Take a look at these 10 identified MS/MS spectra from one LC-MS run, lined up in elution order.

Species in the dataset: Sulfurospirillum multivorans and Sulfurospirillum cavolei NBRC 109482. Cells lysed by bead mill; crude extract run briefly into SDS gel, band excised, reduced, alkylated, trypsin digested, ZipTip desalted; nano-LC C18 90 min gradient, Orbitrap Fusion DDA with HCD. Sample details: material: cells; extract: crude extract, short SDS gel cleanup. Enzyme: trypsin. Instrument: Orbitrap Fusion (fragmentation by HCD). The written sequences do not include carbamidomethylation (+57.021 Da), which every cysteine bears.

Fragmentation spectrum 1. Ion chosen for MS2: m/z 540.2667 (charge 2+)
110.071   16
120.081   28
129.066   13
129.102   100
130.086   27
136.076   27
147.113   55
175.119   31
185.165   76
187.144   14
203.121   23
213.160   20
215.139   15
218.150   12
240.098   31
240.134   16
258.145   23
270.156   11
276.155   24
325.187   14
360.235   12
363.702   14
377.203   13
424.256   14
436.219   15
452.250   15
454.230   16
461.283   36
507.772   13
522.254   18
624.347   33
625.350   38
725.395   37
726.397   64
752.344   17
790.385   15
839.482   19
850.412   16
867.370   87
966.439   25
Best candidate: IVDCSCVVK - 0.99
Mods: only the fixed ones; Calculated mass: 1078.5151 Da; Bond coverage: 4 of 8; Protein: Uncharacterized protein (SMUL_1771, A0AA86ALR4); Protein positions: 305-313
Explained peaks: {"147.113": "y1", "752.344": "y6", "867.370": "y7", "966.439": "y8", "213.160": "b2", "129.102": "y1-H2O", "130.086": "y1-NH3", "185.165": "a2"}

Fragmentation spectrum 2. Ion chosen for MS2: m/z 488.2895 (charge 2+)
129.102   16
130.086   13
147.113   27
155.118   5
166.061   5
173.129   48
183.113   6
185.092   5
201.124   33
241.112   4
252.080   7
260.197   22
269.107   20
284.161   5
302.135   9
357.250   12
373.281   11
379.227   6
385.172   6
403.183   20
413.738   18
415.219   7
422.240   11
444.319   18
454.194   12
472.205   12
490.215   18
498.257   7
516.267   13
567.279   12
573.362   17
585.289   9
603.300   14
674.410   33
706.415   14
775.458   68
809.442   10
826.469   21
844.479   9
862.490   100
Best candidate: ISTTEAIIK - 0.99
Mods: none; Calculated mass: 974.5648 Da; Bond coverage: 8 of 8; Protein: Methyl-accepting chemotaxis protein (SMUL_1608, A0AA86ANW8); Protein positions: 318-326
Explained peaks: {"147.113": "y1", "260.197": "y2", "373.281": "y3", "444.319": "y4", "573.362": "y5", "674.410": "y6", "775.458": "y7", "862.490": "y8", "201.124": "b2", "603.300": "b6", "129.102": "y1-H2O", "130.086": "y1-NH3", "379.227": "y7-H2O++", "844.479": "y8-H2O", "183.113": "b2-H2O", "284.161": "b3-H2O", "585.289": "b6-H2O", "173.129": "a2", "302.135": "internal-TEA", "403.183": "internal-TTEA", "415.219": "internal-TEAI"}

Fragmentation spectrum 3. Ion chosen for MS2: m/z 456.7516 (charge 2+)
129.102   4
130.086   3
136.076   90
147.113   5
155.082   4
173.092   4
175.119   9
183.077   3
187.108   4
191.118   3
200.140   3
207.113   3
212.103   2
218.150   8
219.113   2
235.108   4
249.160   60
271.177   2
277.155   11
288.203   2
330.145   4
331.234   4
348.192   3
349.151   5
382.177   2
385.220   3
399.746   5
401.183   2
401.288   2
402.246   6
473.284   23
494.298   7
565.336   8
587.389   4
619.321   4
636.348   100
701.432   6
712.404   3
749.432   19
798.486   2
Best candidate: YLYANLR - 0.99
Mods: none; Calculated mass: 911.4865 Da; Bond coverage: 6 of 6
Explained peaks: {"175.119": "y1", "288.203": "y2", "402.246": "y3", "473.284": "y4", "636.348": "y5", "749.432": "y6", "277.155": "b2", "271.177": "y2-NH3", "385.220": "y3-NH3", "619.321": "y5-NH3", "249.160": "a2", "207.113": "internal-YA-CO", "235.108": "internal-YA", "348.192": "internal-LYA", "349.151": "internal-YAN", "136.076": "Y immonium"}
Probable co-eluting peptide: LPNSVIIR, 2+, precursor 456.29. Ions: y3 401.288, y5 587.389, y6 701.432, y7 798.486

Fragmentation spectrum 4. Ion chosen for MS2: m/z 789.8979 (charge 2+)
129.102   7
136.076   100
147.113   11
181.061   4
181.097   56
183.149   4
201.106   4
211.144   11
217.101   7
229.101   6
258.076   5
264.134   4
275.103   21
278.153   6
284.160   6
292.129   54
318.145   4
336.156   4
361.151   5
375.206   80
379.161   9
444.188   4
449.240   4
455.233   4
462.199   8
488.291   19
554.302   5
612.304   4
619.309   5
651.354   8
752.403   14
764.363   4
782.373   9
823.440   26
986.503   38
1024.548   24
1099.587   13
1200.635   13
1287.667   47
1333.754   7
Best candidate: YQSTLYATYLPMK - 0.99
Mods: none; Calculated mass: 1577.7800 Da; Bond coverage: 11 of 12; Protein: Outer membrane receptor (SMUL_2085, A0AA86AM44); Protein positions: 568-580
Explained peaks: {"147.113": "y1", "278.153": "y2", "375.206": "y3", "488.291": "y4", "651.354": "y5", "752.403": "y6", "823.440": "y7", "986.503": "y8", "1099.587": "y9", "1200.635": "y10", "1287.667": "y11", "292.129": "b2", "379.161": "b3", "129.102": "y1-H2O", "275.103": "b2-NH3", "361.151": "b3-H2O", "462.199": "b4-H2O", "264.134": "a2", "183.149": "internal-LP-CO", "201.106": "internal-PM-CO", "211.144": "internal-LP", "229.101": "internal-PM", "318.145": "internal-YAT-H2O", "336.156": "internal-YAT", "449.240": "internal-TLYA", "136.076": "Y immonium"}

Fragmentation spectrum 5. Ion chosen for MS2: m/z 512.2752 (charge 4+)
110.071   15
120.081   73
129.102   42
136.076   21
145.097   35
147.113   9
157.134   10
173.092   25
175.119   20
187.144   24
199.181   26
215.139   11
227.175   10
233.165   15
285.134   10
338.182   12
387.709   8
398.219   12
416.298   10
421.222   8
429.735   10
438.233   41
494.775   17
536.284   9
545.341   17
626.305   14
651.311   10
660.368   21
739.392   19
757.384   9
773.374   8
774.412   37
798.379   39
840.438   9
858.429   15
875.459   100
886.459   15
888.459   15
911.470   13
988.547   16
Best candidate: ATLFHLNNFITNDELKR - 0.99
Mods: none; Calculated mass: 2045.0694 Da; Bond coverage: 9 of 16; Protein: histidine kinase (SMUL_1967, A0AA86AP68); Protein positions: 50-66
Explained peaks: {"175.119": "y1", "416.298": "y3", "545.341": "y4", "660.368": "y5", "774.412": "y6", "387.709": "y6++", "875.459": "y7", "438.233": "y7++", "988.547": "y8", "494.775": "y8++", "173.092": "b2", "911.470": "b8", "757.384": "y6-NH3", "858.429": "y7-NH3", "145.097": "a2", "187.144": "internal-TL-CO", "215.139": "internal-TL", "285.134": "internal-FH", "398.219": "internal-LFH", "110.071": "H immonium", "120.081": "F immonium"}

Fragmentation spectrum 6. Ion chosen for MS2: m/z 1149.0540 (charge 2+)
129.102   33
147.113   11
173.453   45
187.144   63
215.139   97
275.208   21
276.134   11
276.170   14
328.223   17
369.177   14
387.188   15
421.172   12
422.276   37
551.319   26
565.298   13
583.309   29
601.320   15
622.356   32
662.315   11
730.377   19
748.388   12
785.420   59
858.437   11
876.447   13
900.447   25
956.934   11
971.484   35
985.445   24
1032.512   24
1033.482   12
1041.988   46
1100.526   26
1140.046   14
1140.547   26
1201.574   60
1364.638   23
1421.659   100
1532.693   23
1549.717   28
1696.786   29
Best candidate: TLLGSEFQGYTEADYAEFKK - 0.99
Mods: none; Calculated mass: 2296.0899 Da; Bond coverage: 17 of 19; Protein: CRISPR-associated protein Cas7 (SMUL_1142, A0AA86DXU5); Protein positions: 190-209
Explained peaks: {"147.113": "y1", "275.208": "y2", "422.276": "y3", "551.319": "y4", "622.356": "y5", "785.420": "y6", "900.447": "y7", "971.484": "y8", "1100.526": "y9", "1201.574": "y10", "1364.638": "y11", "1421.659": "y12", "1549.717": "y13", "1696.786": "y14", "956.934": "y16++", "985.445": "y17++", "1041.988": "y18++", "215.139": "b2", "328.223": "b3", "601.320": "b6", "748.388": "b7", "876.447": "b8", "129.102": "y1-H2O", "1532.693": "y13-NH3", "1033.482": "y18-NH3++", "583.309": "b6-H2O", "730.377": "b7-H2O", "858.437": "b8-H2O", "187.144": "a2", "1140.046": "parent-H2O++", "1140.547": "parent-NH3++", "276.134": "internal-FQ", "276.170": "internal-FK", "387.188": "internal-LGSE", "421.172": "internal-GSEF"}

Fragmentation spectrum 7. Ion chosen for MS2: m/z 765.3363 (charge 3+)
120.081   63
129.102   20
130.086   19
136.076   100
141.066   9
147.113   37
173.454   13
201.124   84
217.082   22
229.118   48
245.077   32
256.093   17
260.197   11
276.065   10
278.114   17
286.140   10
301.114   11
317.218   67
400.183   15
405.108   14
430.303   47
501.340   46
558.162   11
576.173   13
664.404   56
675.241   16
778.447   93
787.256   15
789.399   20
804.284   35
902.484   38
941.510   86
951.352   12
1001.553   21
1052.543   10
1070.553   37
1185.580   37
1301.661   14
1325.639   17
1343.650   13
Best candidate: VEGNCDEFGTDEYNYALGLK - 0.99
Mods: only the fixed ones; Calculated mass: 2292.9845 Da; Bond coverage: 16 of 19; Protein: Peptidoglycan-associated lipoprotein (pal, A0AA86ALS5); Protein positions: 97-116
Explained peaks: {"147.113": "y1", "260.197": "y2", "317.218": "y3", "430.303": "y4", "501.340": "y5", "664.404": "y6", "778.447": "y7", "941.510": "y8", "1070.553": "y9", "1185.580": "y10", "1343.650": "y12", "229.118": "b2", "286.140": "b3", "400.183": "b4", "675.241": "b6", "804.284": "b7", "951.352": "b8", "129.102": "y1-H2O", "130.086": "y1-NH3", "1052.543": "y9-H2O", "1325.639": "y12-H2O", "787.256": "b7-NH3", "201.124": "a2", "217.082": "internal-TD", "245.077": "internal-DE", "276.065": "internal-CD", "278.114": "internal-YN", "301.114": "internal-EGN", "405.108": "internal-CDE", "120.081": "F immonium", "136.076": "Y immonium"}
Probable co-eluting peptide: DIGNEVLDVEGIEK, 2+, precursor 765.39. Ions: y7 789.399, y8 902.484, y9 1001.553, y12 1301.661

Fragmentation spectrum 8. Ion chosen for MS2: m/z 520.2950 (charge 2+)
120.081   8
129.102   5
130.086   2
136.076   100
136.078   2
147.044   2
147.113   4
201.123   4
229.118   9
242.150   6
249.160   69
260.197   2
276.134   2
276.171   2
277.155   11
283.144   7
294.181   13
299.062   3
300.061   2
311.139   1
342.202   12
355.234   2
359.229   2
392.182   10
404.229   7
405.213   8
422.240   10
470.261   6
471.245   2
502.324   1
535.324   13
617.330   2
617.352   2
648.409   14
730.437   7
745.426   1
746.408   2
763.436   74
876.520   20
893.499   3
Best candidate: YLDLLQFK - 0.99
Mods: none; Calculated mass: 1038.5750 Da; Bond coverage: 7 of 7
Explained peaks: {"147.113": "y1", "294.181": "y2", "422.240": "y3", "535.324": "y4", "648.409": "y5", "763.436": "y6", "876.520": "y7", "277.155": "b2", "392.182": "b3", "746.408": "b6", "129.102": "y1-H2O", "130.086": "y1-NH3", "276.171": "y2-H2O", "404.229": "y3-H2O", "405.213": "y3-NH3", "745.426": "y6-H2O", "249.160": "a2", "201.123": "internal-LD-CO", "229.118": "internal-LD", "242.150": "internal-LQ", "276.134": "internal-QF", "342.202": "internal-LDL", "355.234": "internal-LLQ", "470.261": "internal-DLLQ", "120.081": "F immonium", "136.076": "Y immonium"}

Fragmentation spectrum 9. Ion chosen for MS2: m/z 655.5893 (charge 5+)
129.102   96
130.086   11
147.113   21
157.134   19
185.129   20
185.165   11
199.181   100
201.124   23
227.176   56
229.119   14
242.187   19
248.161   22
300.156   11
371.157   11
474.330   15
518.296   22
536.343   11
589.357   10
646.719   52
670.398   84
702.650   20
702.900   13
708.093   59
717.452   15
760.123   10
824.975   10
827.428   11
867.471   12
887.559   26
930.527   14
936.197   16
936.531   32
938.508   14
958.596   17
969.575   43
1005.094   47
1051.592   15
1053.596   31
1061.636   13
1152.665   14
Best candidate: IILKPASDGTGVIAGGATRPVVELAGIKDILTK - 0.90
Mods: none; Calculated mass: 3272.9072 Da; Bond coverage: 15 of 32
Explained peaks: {"147.113": "y1", "248.161": "y2", "474.330": "y4", "589.357": "y5", "717.452": "y6", "887.559": "y8", "958.596": "y9", "536.343": "y10++", "969.575": "y19++", "646.719": "y19+++", "1005.094": "y20++", "670.398": "y20+++", "1061.636": "y21++", "708.093": "y21+++", "760.123": "y23+++", "936.197": "y29+++", "227.176": "b2", "1053.596": "b11", "1152.665": "b12", "129.102": "y1-H2O", "130.086": "y1-NH3", "518.296": "b11-H2O++", "199.181": "a2", "157.134": "internal-IA-CO", "185.129": "internal-IA", "201.124": "internal-VE-CO", "229.119": "internal-VE", "242.187": "internal-LK", "371.157": "internal-PASD", "936.531": "y29+++ isotope"}

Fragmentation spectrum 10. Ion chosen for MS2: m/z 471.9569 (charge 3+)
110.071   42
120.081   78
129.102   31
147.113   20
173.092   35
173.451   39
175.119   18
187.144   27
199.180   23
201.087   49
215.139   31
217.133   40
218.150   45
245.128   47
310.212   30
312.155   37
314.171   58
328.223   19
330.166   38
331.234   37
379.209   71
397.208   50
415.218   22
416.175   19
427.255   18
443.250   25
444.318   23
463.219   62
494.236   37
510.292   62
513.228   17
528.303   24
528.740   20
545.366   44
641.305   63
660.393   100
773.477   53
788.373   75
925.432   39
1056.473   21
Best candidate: AEIITILDTLIAK - 0.99
Mods: none; Calculated mass: 1412.8490 Da; Bond coverage: 11 of 12; Protein: branched-chain-amino-acid transaminase (dat, A0AA86DXV7); Protein positions: 69-81
Explained peaks: {"147.113": "y1", "218.150": "y2", "331.234": "y3", "444.318": "y4", "545.366": "y5", "660.393": "y6", "773.477": "y7", "201.087": "b2", "314.171": "b3", "427.255": "b4", "528.303": "b5", "129.102": "y1-H2O", "510.292": "b5-H2O", "173.092": "a2", "310.212": "internal-IIT-H2O", "312.155": "internal-LDT-H2O", "328.223": "internal-IIT", "330.166": "internal-LDT", "443.250": "internal-TILD"}
Probable co-eluting peptide: IPFMHFFDGFR, 3+, precursor 471.90. Ions: y1 175.119, y3 379.209, y4 494.236, y5 641.305, y6 788.373, y7 925.432, y8 1056.473